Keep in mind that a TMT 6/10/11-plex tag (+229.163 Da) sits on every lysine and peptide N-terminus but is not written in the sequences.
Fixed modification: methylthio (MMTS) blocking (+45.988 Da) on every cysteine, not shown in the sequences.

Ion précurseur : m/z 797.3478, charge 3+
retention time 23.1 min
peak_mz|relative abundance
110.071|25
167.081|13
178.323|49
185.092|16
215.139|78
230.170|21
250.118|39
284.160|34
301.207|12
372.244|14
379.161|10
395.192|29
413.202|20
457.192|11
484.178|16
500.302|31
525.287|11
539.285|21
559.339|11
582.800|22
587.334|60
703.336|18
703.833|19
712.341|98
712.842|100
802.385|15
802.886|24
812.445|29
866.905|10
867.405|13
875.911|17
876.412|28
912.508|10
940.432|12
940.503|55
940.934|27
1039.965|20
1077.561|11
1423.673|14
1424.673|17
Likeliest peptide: AAQSPQQHSSGDPTEEES[+79.9663]PV
Confidence: 95%
Mods: phosphorylation on S18
Chemical formula: C92[13C]4H150N26[15N]O42P
Theoretical neutral mass: 2389.0274 Da
Backbone bonds with an ion: 12 of 19
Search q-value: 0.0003
Protein match: Monocarboxylate transporter 1 (Slc16a1, P53986)
Stretches of unproven order: P5-Q6, S10-D12, P13-E15, E17-S18, P19-V20
Fragment annotation: 110.07 -> Imm-H, 167.08 -> internal SP-18, 185.09 -> internal SP, 215.14 -> y2, 230.17 -> cleaved tag, 284.16 -> y3-98, 301.21 -> b1, 372.24 -> b2, 413.20 -> y4-98, 457.19 -> internal PTEE, 500.30 -> b3, 539.29 -> b8^2, 559.34 -> a4, 582.80 -> b9^2, 587.33 -> b4, 703.34 -> b12-18^2, 703.83 -> b12-17^2, 712.34 -> b12^2, 712.84 -> b12^2 13C, 802.39 -> b14-18^2, 802.89 -> b14-18^2 13C, 812.45 -> b6, 866.91 -> b15-18^2, 867.41 -> b15-17^2, 875.91 -> b15^2, 876.41 -> b15^2 13C, 912.51 -> a7, 940.43 -> b16^2, 940.50 -> b7, 940.93 -> b16^2 13C, 1077.56 -> b8, 1423.67 -> b12, 1424.67 -> b12 13C

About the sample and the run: Species: Mus musculus. Protein digestion was performed with trypsin. Data were collected on Orbitrap Fusion Lumos.